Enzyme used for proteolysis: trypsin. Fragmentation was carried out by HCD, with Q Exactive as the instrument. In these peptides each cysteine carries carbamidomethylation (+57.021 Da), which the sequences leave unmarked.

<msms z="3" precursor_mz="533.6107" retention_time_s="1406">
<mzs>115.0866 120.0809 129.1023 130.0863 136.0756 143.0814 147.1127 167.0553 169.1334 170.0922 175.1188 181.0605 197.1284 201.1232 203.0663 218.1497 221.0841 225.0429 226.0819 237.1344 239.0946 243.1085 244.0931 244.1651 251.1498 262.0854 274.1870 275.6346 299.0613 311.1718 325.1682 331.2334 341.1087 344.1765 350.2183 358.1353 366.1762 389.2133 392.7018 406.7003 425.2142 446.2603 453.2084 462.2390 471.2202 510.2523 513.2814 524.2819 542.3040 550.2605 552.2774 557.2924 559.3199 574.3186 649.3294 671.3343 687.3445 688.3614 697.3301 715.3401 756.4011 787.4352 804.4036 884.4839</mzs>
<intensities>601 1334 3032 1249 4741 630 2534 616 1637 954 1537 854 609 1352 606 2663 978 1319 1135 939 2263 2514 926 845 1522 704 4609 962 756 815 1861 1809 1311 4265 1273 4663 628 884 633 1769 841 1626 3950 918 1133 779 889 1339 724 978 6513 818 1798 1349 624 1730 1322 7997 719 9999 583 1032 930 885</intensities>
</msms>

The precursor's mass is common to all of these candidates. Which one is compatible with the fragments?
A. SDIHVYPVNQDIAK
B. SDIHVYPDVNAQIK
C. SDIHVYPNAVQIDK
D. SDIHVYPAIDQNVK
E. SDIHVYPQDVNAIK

Option A.

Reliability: 99%
Peak identities: 129.1023 -> y1-H2O; 130.0863 -> y1-NH3; 136.0756 -> imm(Y); 147.1127 -> y1; 169.1334 -> int PV-CO; 197.1284 -> int PV; 201.1232 -> y2-NH3; 203.0663 -> b2; 218.1497 -> y2; 237.1344 -> int HV; 243.1085 -> int NQ; 244.0931 -> int QD; 251.1498 -> int IH; 311.1718 -> int PVN; 331.2334 -> y3; 350.2183 -> int IHV; 358.1353 -> int NQD; 366.1762 -> int DIH; 406.7003 -> b7++; 425.2142 -> a4; 446.2603 -> y4; 453.2084 -> b4; 471.2202 -> int NQDI; 513.2814 -> int IHVY; 524.2819 -> y9++; 552.2774 -> b5; 557.2924 -> y5-NH3; 574.3186 -> y5; 671.3343 -> y6-NH3; 687.3445 -> a6; 688.3614 -> y6; 697.3301 -> b6-H2O; 715.3401 -> b6; 756.4011 -> y13++; 787.4352 -> y7; 884.4839 -> y8